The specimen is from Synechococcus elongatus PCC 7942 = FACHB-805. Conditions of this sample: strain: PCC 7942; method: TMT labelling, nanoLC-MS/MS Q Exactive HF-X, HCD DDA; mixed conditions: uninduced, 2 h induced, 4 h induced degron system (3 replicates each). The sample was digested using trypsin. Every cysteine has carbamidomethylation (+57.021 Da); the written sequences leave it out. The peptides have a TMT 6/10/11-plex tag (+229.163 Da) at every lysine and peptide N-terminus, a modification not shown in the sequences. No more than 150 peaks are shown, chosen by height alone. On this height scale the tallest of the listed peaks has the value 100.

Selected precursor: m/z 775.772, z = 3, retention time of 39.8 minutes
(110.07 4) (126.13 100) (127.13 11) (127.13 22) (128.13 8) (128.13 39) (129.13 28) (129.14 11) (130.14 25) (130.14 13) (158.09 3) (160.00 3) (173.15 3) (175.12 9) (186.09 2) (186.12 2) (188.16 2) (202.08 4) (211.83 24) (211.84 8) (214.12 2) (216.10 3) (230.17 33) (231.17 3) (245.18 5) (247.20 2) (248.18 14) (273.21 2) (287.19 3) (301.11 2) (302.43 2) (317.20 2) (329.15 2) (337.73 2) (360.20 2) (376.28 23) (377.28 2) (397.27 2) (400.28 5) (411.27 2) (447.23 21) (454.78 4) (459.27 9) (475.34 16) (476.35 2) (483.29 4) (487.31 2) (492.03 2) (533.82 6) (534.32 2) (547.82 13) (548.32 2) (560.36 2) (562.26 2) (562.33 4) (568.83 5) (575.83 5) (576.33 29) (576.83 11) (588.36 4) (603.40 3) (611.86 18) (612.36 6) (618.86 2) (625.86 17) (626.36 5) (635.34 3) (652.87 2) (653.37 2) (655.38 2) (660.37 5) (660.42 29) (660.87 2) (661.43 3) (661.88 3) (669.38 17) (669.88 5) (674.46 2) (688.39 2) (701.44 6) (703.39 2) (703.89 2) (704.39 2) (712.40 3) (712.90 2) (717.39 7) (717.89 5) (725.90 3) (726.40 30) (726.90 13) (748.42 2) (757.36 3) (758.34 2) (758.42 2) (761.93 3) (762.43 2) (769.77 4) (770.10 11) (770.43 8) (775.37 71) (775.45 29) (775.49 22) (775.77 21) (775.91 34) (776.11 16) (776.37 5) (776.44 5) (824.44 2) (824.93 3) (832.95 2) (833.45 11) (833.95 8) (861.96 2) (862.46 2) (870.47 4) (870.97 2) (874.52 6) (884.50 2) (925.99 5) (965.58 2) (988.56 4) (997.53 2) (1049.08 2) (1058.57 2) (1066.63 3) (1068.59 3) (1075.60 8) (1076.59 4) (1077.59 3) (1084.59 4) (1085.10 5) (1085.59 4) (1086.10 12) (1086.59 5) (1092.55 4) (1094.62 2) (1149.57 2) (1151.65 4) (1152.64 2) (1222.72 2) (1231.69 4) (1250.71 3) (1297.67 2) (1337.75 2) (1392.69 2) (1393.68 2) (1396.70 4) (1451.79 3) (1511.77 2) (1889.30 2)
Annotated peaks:
mz,ion
376.28,y(1) +K
475.34,y(2) +V
603.40,y(3) +Q
660.42,y(4) +G
874.52,y(6) +VD
988.56,y(7) +N
1075.60,y(8) +S
1231.69,y(10) +GV
317.20,b(1) +S
674.46,b(2) +K
337.73,b(2)^2
411.27,b(3)^2 +F
454.78,b(4)^2 +S
965.58,b(5) +G
483.29,b(5)^2
1094.62,b(6) +E
547.82,b(6)^2
1151.65,b(7) +G
576.33,b(7)^2
1250.71,b(8) +V
625.86,b(8)^2
1337.75,b(9) +S
669.38,b(9)^2
1451.79,b(10) +N
726.40,b(10)^2
833.45,b(12)^2 +VD
861.96,b(13)^2 +G
925.99,b(14)^2 +Q
758.42,y(5)-NH3
1058.57,y(8)-NH3
660.37,b(9)-H2O^2
717.39,b(10)-H2O^2
824.44,b(12)-H2O^2
824.93,b(12)-NH3^2
1066.63,a(6)
1222.72,a(8)
769.77,precursor-H2O^3
770.10,precursor-NH3^3
775.77,precursor^3
158.09,int(GQ-CO)
186.09,int(GQ)
186.12,int(NV-CO)
202.08,int(SN)
214.12,int(NV)
301.11,int(DGQ)
329.15,int(NVD)
230.17,whole tag
126.13,reporter
127.13,reporter
127.13,reporter
128.13,reporter
128.13,reporter
129.13,reporter
129.14,reporter
130.14,reporter
130.14,reporter
231.17,whole tag isotope
377.28,y(1) isotope
476.35,y(2) isotope
548.32,b(6)^2 isotope
576.83,b(7)^2 isotope
626.36,b(8)^2 isotope
660.87,b(9)-H2O^2 isotope
661.43,y(4) isotope
669.88,b(9)^2 isotope
717.89,b(10)-H2O^2 isotope
726.90,b(10)^2 isotope
770.43,precursor-NH3^3 isotope
776.11,precursor^3 isotope
776.44,precursor^3 2nd isotope
833.95,b(12)^2 isotope
862.46,b(13)^2 isotope
1076.59,y(8) isotope
1077.59,y(8) 2nd isotope
1152.64,b(7) isotope
Top hit: SKFSGEGVSNVDGQVK
Confidence in the match: 99%
Modifications: only the fixed ones; Share of listed intensity explained: 61%; Bonds covered: 14 of 15; Protein: DUF1517 domain-containing protein (Synpcc7942_1059, Q31PD0); Protein positions: 206-221; Protein's organism: Synechococcus elongatus; Order taken from the database: V11-D12